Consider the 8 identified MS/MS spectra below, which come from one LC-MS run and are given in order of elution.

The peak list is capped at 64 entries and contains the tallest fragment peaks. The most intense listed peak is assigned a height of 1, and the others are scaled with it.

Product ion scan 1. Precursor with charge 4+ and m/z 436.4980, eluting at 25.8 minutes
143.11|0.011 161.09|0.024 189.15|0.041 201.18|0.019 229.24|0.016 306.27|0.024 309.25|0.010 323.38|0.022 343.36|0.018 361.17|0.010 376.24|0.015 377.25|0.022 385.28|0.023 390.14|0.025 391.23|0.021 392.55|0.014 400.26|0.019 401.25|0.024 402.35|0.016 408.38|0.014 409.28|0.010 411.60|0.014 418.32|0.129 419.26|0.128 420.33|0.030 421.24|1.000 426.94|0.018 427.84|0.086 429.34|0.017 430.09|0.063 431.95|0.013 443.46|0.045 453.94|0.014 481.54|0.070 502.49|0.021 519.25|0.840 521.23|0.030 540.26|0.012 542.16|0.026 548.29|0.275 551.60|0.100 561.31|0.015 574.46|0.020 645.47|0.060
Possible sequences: {"TSLRPFGVTVYHPLR": "98%"}
Peak identities: 385.28 = y3 | 443.46 = y7++ | 519.25 = y13+++ | 548.29 = y14+++ | 189.15 = b2 | 161.09 = a2

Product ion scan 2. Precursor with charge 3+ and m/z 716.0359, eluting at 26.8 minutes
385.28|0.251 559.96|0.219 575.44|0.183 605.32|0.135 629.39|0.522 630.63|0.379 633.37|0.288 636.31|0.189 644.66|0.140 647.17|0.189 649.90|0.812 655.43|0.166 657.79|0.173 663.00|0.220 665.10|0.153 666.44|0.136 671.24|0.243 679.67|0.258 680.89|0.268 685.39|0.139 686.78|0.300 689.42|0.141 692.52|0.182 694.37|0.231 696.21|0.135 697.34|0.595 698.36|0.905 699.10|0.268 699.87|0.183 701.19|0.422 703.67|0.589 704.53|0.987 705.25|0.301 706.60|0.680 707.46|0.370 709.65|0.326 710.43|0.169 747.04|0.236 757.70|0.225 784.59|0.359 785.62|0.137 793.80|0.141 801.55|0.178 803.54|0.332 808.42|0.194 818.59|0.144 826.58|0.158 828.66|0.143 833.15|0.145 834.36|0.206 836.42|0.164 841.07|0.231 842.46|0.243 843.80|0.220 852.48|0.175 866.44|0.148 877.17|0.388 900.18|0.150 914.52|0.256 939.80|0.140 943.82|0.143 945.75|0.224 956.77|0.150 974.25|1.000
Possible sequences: {"AQGHFLFIVGEEDKNINSK": "99%"}
Peak identities: 575.44 = y5 | 703.67 = y6 | 818.59 = y7 | 747.04 = y13++ | 803.54 = y14++ | 877.17 = y15++ | 945.75 = y16++ | 974.25 = y17++ | 649.90 = y17+++ | 914.52 = b8 | 900.18 = b16++ | 636.31 = b6-H2O

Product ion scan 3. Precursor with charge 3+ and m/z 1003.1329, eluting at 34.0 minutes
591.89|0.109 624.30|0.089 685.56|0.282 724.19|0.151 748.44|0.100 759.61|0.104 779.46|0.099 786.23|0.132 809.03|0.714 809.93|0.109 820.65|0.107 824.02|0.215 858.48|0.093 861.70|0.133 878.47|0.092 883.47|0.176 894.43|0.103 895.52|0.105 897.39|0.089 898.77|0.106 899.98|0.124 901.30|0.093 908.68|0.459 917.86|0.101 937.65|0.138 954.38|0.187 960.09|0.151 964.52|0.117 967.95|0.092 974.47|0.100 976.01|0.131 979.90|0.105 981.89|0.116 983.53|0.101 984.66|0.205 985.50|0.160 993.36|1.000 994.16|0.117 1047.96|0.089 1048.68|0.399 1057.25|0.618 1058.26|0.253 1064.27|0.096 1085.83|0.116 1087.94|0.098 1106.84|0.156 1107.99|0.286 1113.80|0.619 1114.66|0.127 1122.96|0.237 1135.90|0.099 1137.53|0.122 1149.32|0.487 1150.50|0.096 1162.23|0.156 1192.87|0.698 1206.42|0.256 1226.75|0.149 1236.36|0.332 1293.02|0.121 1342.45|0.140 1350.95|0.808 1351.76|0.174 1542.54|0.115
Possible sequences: {"FC(cam)DNSSAIQGEEVQFLRPEDPTQPSR": "99%"}
Peak identities: 685.56 = y6 | 591.89 = y10++ | 786.23 = y13++ | 899.98 = y15++ | 964.52 = y16++ | 993.36 = y17++ | 1057.25 = y18++ | 1113.80 = y19++ | 1149.32 = y20++ | 1192.87 = y21++ | 1236.36 = y22++ | 1293.02 = y23++ | 1350.95 = y24++ | 954.38 = y25+++ | 624.30 = b5 | 1162.23 = b20++

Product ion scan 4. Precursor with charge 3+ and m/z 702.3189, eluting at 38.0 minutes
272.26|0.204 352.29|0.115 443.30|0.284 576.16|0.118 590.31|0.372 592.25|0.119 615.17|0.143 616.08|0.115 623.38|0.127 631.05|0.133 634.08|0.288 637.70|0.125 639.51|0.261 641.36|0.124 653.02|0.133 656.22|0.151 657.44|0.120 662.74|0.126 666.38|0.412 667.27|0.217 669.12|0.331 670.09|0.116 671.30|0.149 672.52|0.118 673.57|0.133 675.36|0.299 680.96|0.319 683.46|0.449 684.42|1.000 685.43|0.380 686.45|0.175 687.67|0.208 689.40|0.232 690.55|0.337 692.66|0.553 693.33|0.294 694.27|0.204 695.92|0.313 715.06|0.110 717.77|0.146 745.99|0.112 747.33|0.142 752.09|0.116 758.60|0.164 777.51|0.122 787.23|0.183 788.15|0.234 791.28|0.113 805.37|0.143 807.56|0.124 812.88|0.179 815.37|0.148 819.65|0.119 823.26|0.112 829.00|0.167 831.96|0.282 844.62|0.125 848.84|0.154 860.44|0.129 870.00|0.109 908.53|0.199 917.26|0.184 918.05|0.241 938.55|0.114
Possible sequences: {"FFDNFGNLSSDSAIM(ox)GNPR": "99%"}
Peak identities: 272.26 = y2 | 443.30 = y4 | 590.31 = y5 | 689.40 = y13++ | 671.30 = b5 | 666.38 = b12++ | 758.60 = b14++ | 831.96 = b15++ | 860.44 = b16++

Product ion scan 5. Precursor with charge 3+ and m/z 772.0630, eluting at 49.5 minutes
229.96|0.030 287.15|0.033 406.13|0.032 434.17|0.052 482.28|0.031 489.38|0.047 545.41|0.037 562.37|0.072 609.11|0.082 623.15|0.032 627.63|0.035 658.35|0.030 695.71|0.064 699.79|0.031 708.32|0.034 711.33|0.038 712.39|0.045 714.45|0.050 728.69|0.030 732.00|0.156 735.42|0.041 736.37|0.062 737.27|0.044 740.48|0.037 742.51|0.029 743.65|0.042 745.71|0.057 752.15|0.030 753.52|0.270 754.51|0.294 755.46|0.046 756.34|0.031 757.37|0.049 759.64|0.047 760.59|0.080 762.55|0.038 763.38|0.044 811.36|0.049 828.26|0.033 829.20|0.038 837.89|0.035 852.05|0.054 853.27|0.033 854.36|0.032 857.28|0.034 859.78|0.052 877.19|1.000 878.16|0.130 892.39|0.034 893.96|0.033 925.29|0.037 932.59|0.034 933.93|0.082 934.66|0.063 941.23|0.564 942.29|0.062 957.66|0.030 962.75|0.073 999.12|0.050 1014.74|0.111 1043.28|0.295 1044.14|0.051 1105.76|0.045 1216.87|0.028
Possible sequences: {"NDGFQPLVEVLSEIPKPEM(ox)R": "90%"}
Peak identities: 877.19 = y15++ | 941.23 = y16++ | 1014.74 = y17++ | 1043.28 = y18++ | 229.96 = b2 | 287.15 = b3 | 562.37 = b5 | 754.51 = b7-H2O

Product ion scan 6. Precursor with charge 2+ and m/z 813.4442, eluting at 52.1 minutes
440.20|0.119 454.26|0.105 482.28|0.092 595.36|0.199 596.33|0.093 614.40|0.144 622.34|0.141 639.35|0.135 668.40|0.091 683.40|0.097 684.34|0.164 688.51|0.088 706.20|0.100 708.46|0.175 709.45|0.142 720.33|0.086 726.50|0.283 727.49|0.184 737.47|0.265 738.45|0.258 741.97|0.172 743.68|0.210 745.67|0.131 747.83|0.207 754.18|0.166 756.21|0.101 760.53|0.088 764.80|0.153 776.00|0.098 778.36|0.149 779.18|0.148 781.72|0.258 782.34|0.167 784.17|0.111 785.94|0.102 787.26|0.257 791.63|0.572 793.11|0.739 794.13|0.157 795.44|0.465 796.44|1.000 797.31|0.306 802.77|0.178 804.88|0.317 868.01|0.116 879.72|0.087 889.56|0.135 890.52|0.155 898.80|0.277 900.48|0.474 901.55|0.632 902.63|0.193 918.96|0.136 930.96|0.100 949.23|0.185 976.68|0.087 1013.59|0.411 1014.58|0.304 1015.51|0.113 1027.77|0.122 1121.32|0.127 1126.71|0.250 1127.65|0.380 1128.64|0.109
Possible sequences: {"EGSLLLLYDFGTGLK": "90%"}
Peak identities: 622.34 = y6 | 737.47 = y7 | 900.48 = y8 | 1013.59 = y9 | 1126.71 = y10 | 726.50 = b7 | 889.56 = b8 | 482.28 = b5-H2O | 595.36 = b6-H2O | 708.46 = b7-H2O | 804.88 = parent-H2O++ | 596.33 = b6-H2O isotope | 1014.58 = y9 isotope

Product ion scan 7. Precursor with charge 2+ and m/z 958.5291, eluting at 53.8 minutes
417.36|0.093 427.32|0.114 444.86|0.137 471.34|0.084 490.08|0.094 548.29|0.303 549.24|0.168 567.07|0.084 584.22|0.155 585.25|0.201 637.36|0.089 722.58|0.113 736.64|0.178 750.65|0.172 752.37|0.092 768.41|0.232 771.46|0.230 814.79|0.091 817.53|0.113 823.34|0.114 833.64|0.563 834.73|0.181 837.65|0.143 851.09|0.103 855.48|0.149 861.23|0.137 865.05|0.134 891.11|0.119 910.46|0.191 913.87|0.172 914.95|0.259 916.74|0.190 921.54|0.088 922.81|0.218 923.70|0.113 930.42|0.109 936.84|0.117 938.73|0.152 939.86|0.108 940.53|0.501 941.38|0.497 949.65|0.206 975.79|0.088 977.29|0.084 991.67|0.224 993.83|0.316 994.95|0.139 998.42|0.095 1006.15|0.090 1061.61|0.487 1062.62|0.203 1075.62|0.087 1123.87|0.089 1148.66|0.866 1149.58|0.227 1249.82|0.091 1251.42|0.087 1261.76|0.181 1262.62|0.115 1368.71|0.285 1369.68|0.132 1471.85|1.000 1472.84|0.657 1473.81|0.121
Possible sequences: {"FPSLPLLSPSLTDLPYR": "90%"}
Peak identities: 548.29 = y4 | 1061.61 = y9 | 1148.66 = y10 | 1261.76 = y11 | 1471.85 = y13 | 736.64 = y13++ | 768.41 = b7 | 855.48 = b8 | 1368.71 = b13 | 427.32 = b4-H2O | 637.36 = b6-H2O | 417.36 = a4 or y3-H2O | 949.65 = parent-H2O++ | 1062.62 = y9 isotope | 1149.58 = y10 isotope | 1262.62 = y11 isotope | 1369.68 = b13 isotope | 1472.84 = y13 isotope

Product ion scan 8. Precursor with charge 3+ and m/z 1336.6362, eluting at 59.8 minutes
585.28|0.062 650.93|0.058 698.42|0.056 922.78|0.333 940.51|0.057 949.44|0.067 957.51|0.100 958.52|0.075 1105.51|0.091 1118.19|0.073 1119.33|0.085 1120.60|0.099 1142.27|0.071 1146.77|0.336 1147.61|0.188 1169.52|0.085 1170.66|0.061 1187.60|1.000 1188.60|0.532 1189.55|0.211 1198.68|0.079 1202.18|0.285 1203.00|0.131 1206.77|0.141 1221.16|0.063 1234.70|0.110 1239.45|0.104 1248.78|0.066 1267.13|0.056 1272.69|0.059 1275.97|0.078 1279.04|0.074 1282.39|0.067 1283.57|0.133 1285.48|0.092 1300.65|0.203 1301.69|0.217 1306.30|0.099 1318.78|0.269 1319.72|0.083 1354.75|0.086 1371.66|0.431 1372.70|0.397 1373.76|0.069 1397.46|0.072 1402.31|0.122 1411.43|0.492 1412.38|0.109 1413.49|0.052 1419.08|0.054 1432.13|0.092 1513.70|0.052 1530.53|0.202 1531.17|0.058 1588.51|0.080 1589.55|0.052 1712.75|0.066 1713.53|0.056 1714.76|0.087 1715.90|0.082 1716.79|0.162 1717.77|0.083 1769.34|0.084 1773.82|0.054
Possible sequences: {"TLSAVSSSTDPTSYDGFGPFM(ox)PGFEIIPYNDLPALER": "90%"}
Peak identities: 585.28 = y5 | 698.42 = y6 | 1187.60 = y10 | 1300.65 = y11 | 650.93 = y11++ | 922.78 = y16++ | 1118.19 = y19++ | 1146.77 = y20++ | 1248.78 = y22++ | 1306.30 = y23++ | 1530.53 = y27++ | 949.44 = b10 | 1234.70 = b13 | 1716.79 = b17 | 1773.82 = b18 | 1354.75 = b26++ | 1411.43 = b27++ | 1169.52 = y10-H2O | 1402.31 = b27-H2O++ | 1188.60 = y10 isotope | 1717.77 = b17 isotope

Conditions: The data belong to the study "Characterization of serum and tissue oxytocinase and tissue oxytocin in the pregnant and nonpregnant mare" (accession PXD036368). In terms of species, the sample is from Equus caballus. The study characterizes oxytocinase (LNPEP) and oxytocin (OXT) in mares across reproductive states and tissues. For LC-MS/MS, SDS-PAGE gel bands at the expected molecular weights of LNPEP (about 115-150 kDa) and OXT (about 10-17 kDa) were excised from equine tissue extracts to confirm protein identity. The peptides result from digestion with trypsin. Instrument of acquisition: Orbitrap Fusion. Fragment masses are of low resolution, good to about 0.5 m/z.